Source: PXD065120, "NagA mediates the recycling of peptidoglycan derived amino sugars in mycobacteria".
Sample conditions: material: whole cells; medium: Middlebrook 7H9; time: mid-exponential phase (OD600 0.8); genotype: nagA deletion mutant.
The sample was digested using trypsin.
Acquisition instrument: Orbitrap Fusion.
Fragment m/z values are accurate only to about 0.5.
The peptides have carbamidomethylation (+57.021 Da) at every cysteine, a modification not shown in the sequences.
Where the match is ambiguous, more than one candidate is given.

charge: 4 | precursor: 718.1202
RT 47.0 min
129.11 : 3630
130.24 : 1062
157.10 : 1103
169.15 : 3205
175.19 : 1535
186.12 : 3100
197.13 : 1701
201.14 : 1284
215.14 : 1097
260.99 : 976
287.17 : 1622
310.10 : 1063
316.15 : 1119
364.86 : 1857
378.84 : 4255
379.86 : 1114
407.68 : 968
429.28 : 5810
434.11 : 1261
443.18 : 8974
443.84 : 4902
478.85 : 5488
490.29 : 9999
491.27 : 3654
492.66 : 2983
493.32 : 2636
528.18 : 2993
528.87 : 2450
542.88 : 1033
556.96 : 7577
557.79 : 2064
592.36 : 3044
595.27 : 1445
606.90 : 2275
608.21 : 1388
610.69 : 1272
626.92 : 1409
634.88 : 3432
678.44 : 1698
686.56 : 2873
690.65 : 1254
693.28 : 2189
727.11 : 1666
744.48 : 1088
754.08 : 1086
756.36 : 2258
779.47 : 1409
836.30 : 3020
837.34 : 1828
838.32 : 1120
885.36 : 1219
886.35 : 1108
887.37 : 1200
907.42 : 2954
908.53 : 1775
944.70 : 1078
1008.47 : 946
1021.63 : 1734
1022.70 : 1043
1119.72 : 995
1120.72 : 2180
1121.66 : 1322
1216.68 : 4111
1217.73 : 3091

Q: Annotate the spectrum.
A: {"490.29": "y4", "443.18": "b7^2+", "556.96": "b10^2+", "378.84": "b6^2+", "1216.68": "y12", "491.27": "y4 isotope", "634.88": "b12^2+", "1217.73": "y12 isotope", "836.30": "y8", "528.18": "b9^2+", "492.66": "b8^2+", "907.42": "y9", "756.36": "b6", "837.34": "y8 isotope", "908.53": "y9 isotope", "197.13": "y3^2+", "175.19": "y1", "779.47": "y7", "201.14": "b2-H2O", "885.36": "b7", "157.10": "y1-H2O", "310.10": "b5^2+", "1119.72": "y11"}

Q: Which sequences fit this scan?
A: AFERDHEVAGVGVTGKPVIAGSSDPAFR
Conf.: 0.99

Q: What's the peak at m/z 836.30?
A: The signal at m/z 836.30 is annotated y8: the last 8 residues (GSSDPAFR), charge 1+.

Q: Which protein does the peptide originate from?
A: OsmC-like protein (MSMEG_0552, A0QPX5), residues 31 to 58.

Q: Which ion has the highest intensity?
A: The ion y4 accounts for m/z 490.29: the last 4 residues (PAFR), charge 1+.